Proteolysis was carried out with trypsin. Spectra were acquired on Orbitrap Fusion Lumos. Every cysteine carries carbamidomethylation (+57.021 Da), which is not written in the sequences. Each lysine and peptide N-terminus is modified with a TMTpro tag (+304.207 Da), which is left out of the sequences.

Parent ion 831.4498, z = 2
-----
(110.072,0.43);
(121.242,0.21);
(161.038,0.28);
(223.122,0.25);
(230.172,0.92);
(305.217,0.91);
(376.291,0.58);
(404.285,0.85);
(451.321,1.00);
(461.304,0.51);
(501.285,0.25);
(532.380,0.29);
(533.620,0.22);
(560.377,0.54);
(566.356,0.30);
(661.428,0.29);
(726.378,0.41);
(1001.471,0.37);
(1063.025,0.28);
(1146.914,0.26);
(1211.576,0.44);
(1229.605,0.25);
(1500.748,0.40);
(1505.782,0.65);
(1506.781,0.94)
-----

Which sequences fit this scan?
* VGVTGSMCDK (high, 99%)

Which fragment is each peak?
ion	m/z
y1 +K	451.321
y2 +D	566.356
y3 +C	726.378
y6 +GSM	1001.471
b1 +V	404.285
b2 +G	461.304
b3 +V	560.377
b4 +T	661.428
b9	1211.576
a1	376.291
a3	532.380
intact tag	305.217

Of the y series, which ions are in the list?
y1, y2, y3 and y6.

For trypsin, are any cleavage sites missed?
It has none.